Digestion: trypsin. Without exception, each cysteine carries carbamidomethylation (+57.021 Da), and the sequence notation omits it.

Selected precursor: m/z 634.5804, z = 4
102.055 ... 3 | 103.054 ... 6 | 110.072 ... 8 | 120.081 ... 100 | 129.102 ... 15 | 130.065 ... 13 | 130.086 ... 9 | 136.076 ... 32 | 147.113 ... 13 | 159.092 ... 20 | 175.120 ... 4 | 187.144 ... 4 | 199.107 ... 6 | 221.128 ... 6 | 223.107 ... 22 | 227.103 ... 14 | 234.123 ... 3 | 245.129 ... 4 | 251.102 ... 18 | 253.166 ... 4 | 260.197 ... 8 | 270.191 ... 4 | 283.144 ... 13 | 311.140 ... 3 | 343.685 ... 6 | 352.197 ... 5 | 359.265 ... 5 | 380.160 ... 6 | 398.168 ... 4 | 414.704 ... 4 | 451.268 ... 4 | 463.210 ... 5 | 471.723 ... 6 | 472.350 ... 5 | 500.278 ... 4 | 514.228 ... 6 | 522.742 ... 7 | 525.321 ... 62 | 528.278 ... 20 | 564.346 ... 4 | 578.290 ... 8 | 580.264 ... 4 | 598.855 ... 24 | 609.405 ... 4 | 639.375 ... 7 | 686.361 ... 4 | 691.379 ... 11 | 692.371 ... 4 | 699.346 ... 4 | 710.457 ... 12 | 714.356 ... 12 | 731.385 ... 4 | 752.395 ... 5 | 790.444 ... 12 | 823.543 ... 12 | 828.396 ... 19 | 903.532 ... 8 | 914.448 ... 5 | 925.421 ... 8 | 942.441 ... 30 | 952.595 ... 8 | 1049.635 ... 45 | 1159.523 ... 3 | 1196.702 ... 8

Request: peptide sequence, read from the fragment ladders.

The precursor appears at m/z 634.5804 with charge 4+; its neutral mass is 2534.292 Da.

y fragments, read from the C-terminus, starting with one water and one proton (19.018):
y1 147.113: +128.095 = K
y2 260.197: +113.084 = L/I
y3 359.265: +99.068 = V
y4 472.350: +113.085 = L/I
y5 609.405: +137.055 = H
y6 710.457: +101.052 = T
y7 823.543: +113.086 = L/I
y9 1049.635: +226.092 = a gap consistent with E + P
y10 1196.702: +147.067 = F
Subtracting the last y ion from MH+: 1338.60 = a gap that this step does not resolve

b ions read from the N-terminal end; the starting point is a proton (1.007):
b2 270.191: +269.184 = a gap consistent with L/I + R
b4 528.278: +258.087 = a gap consistent with E + E
b5 714.356: +186.078 = W
b6 828.396: +114.040 = N
b7 942.441: +114.045 = N

From b 942.441, y 1196.702 and the neutral mass: 397.16 = a gap that this step does not resolve

From these steps alone: {269.184}{258.087}WNN{397.16}F{226.092}LTHLVLK. Any L could be I.

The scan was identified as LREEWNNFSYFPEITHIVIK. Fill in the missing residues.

- LR: calculated 269.185, observed 269.184
- EE: calculated 258.085, observed 258.087
- FSY: calculated 397.164, observed 397.16
- PE: calculated 226.095, observed 226.092
The whole peptide comes to 2534.296 Da, against 2534.292 measured.

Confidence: very high
Explained peaks:
147.113 → y1
260.197 → y2
359.265 → y3
472.350 → y4
609.405 → y5
710.457 → y6
823.543 → y7
1049.635 → y9
525.321 → y9^2+
1196.702 → y10
598.855 → y10^2+
270.191 → b2
528.278 → b4
714.356 → b5
828.396 → b6
414.704 → b6^2+
942.441 → b7
471.723 → b7^2+
129.102 → y1-H2O
130.086 → y1-NH3
253.166 → b2-NH3
925.421 → b7-NH3
463.210 → b7-NH3^2+
1159.523 → b9-NH3
580.264 → b9-NH3^2+
686.361 → a5
914.448 → a7
199.107 → internal-PE-CO
223.107 → internal-SY-CO
227.103 → internal-PE
245.129 → internal-FP
251.102 → internal-SY
283.144 → internal-YF-CO
311.140 → internal-YF
352.197 → internal-ITH
380.160 → internal-FSY-H2O
398.168 → internal-FSY
451.268 → internal-THIV
578.290 → internal-PEITH
691.379 → internal-PEITHI
102.055 → immonium E
110.072 → immonium H
120.081 → immonium F
136.076 → immonium Y
159.092 → immonium W